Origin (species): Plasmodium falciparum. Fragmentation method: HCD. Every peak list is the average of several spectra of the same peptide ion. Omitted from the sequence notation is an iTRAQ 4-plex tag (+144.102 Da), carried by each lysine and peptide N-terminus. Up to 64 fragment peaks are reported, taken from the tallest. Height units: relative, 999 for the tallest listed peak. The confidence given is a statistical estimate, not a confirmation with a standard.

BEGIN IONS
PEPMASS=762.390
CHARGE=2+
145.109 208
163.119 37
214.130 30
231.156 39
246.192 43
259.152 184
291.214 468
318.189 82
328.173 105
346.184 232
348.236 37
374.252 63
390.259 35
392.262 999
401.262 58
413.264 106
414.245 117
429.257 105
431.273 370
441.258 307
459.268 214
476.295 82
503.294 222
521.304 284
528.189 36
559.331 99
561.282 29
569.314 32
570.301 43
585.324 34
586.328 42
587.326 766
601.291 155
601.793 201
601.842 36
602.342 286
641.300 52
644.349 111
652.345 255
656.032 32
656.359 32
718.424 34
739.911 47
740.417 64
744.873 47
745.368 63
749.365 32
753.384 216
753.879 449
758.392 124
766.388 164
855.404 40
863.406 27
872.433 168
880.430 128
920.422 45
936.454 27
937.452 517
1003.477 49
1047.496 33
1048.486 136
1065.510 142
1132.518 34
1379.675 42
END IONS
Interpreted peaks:
y1: 291.214
y2: 392.262
y3: 521.304
y4: 652.345
y5: 766.388
y6: 880.430
y7: 937.452
y8: 1065.510
b1: 259.152
b2: 346.184
b3: 459.268
b4: 587.326
b5: 644.349
b6: 758.392
b7: 872.433
b8: 1003.477
b9: 1132.518
y2-18: 374.252
y3-18: 503.294
y5-17: 749.365
y6-17: 863.406
y7-17: 920.422
y8-18: 1047.496
y8-17: 1048.486
b2-18: 328.173
b3-18: 441.258
b4-18: 569.314
b4-17: 570.301
b7-17: 855.404
a1: 231.156
a2: 318.189
a3: 431.273
a4: 559.331
prec-18^2+: 753.384
prec-17^2+: 753.879
cleaved tag: 145.109
Possible sequences:
1. NSIQGNNMETK	firm, 99%
Chemical formula: C56[13C]6H106N18[15N]2O22S
Calculated mass: 1522.7653 Da
Bonds covered: 10 of 10
Residues whose order the peaks leave open: none